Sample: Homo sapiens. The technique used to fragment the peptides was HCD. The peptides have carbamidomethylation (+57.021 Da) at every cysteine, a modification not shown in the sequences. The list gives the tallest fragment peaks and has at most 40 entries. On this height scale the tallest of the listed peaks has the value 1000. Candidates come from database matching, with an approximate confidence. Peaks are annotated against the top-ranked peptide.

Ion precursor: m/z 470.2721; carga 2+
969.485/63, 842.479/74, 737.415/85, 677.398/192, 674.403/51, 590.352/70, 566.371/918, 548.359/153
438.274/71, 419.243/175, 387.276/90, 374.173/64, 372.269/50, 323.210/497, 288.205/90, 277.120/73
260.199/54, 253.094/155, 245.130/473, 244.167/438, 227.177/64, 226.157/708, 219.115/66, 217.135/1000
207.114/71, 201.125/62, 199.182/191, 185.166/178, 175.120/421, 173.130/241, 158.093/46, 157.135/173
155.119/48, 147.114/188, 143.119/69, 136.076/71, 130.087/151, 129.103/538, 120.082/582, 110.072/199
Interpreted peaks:
ion	m/z
y1 +K	147.114
y2 +P	244.167
y5 +PPK	566.371
y7 +FE	842.479
b2 +PF	245.130
b3 +E	374.173
y1-H2O	129.103
y1-NH3	130.087
y2-H2O	226.157
y6-H2O	677.398
a2	217.135
int(FE)	277.120
int(PPK)	323.210
immonium F	120.082
Sequences that fit:
1) PFEPPKPK: 99%
Mods: none; Calculated monoisotopic mass: 938.5226 Da; Error: +7.5 ppm; Bond coverage: 5 of 7